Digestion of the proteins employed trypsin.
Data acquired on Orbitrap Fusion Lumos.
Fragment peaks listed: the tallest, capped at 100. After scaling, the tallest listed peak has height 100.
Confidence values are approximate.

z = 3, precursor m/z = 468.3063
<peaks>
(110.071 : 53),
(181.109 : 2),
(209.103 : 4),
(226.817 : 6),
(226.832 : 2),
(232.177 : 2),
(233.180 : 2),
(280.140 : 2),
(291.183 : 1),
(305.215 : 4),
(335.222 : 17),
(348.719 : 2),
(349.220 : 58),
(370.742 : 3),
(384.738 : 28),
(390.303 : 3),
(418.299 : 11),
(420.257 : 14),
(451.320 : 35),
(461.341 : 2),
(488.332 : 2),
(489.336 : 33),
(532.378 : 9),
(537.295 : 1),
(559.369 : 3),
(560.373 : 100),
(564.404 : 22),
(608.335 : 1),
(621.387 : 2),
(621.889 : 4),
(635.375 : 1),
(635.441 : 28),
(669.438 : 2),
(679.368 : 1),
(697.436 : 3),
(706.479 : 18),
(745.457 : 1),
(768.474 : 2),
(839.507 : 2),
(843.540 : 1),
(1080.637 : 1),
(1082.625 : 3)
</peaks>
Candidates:
1. (tmtpro)-LAAHAAIK(tmtpro) [high, 99%]
Modifications: a TMTpro tag on the N-terminus and a TMTpro tag on K8
Calculated monoisotopic mass: 1401.8953 Da
Mass error: +1.2 ppm
Cleavages seen: 7 of 7
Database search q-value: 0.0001
Neutral mass: 1401.897 Da
Stretches of unproven order: none
Peak identities:
110.071 immonium H
181.109 int AH-CO
209.103 int AH
280.140 int AAH
305.215 intact tag
349.220 b4 2+
384.738 b5 2+
390.303 a1
418.299 b1
420.257 b6 2+
451.320 y1
461.341 a2
489.336 b2
532.378 a3
560.373 b3
564.404 y2
635.441 y3
669.438 a4
697.436 b4
706.479 y4
768.474 b5
839.507 b6
843.540 y5